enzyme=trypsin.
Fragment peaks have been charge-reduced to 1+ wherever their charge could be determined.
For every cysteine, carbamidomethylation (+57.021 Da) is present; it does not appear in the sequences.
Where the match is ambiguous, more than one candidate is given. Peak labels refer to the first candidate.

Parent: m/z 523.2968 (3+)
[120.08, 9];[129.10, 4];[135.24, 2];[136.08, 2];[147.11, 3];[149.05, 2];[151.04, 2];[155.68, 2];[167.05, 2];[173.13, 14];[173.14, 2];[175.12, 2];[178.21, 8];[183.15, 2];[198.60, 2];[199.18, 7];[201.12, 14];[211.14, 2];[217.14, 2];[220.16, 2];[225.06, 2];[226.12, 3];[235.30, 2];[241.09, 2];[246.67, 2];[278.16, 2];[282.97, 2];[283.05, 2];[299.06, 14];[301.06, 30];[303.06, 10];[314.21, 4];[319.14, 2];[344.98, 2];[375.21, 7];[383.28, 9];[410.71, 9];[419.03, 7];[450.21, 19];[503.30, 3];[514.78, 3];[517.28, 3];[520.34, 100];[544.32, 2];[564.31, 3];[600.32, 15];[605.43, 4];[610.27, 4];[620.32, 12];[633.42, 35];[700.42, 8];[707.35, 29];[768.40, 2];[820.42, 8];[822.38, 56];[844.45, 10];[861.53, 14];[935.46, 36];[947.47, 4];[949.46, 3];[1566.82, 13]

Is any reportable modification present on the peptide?
No modifications to list.

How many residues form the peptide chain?
14 residues.

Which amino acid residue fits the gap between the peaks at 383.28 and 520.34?
Gap: 137.06 | Match: histidine (H) | Residue mass: 137.06

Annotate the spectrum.
b4 (520.34); y8 (822.38); y9 (935.46); b5 (633.42); y7 (707.35); y4 (450.21); b7 (861.53); y6 (620.32); b3 (383.28); a5 (605.43); b9++ (503.30); y1 (175.12)

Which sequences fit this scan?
{"RLLHIIDSGIGMSR": "99%"}

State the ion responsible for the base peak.
Ion: b4. m/z: 520.34. Corresponds to the first 4 residues (RLLH), charge 1+.

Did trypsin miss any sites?
Uncut after R1; total 1.